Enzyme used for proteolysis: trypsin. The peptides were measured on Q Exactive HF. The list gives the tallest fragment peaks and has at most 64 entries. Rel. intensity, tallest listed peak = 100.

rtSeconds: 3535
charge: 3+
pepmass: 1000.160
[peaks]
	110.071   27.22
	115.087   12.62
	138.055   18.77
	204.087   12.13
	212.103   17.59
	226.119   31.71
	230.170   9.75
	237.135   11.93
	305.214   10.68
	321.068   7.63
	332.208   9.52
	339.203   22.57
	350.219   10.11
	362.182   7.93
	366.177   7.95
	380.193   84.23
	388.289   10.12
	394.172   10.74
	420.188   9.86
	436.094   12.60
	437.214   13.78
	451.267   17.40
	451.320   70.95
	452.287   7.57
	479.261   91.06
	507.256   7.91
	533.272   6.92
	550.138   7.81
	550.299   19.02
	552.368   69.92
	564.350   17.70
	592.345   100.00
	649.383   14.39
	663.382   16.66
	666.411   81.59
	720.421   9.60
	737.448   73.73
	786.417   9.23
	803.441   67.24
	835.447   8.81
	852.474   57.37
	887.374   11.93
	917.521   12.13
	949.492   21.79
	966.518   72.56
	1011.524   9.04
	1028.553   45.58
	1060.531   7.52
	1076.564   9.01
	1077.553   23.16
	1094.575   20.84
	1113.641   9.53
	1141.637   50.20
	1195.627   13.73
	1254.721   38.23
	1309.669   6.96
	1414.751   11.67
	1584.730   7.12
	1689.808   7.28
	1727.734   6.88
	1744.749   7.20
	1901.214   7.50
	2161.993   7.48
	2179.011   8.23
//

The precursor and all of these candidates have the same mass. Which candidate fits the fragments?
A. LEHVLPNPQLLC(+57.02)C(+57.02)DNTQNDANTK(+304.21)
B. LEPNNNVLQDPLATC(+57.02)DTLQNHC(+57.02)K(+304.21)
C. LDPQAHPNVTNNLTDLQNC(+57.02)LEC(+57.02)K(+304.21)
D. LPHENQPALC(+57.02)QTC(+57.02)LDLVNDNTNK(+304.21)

A.

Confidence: high
Peak annotations: 451.320 is y_1, 552.368 is y_2, 666.411 is y_3, 737.448 is y_4, 852.474 is y_5, 966.518 is y_6, 1094.575 is y_7, 1195.627 is y_8, 1309.669 is y_9, 1584.730 is y_11, 1744.749 is y_12, 380.193 is b_3, 479.261 is b_4, 592.345 is b_5, 803.441 is b_7, 1028.553 is b_9, 1141.637 is b_10, 1254.721 is b_11, 1414.751 is b_12, 1689.808 is b_14, 649.383 is y_3-NH3, 720.421 is y_4-NH3, 835.447 is y_5-NH3, 949.492 is y_6-NH3, 1076.564 is y_7-H2O, 1077.553 is y_7-NH3, 1727.734 is y_12-NH3, 2179.011 is y_16-NH3, 362.182 is b_3-H2O, 786.417 is b_7-NH3, 1011.524 is b_9-NH3, 451.267 is a_4, 564.350 is a_5, 1113.641 is a_10, 212.103 is int. PN, 226.119 is int. PQ, 237.135 is int. HV, 321.068 is int. C(+57.02)C(+57.02), 339.203 is int. PQL, 350.219 is int. HVL, 366.177 is int. EHV, 436.094 is int. C(+57.02)C(+57.02)D, 437.214 is int. PNPQ, 452.287 is int. PQLL, 550.138 is int. C(+57.02)C(+57.02)DN, 550.299 is int. PNPQL, 663.382 is int. PNPQLL, 110.071 is imm. H, 305.214 is intact tag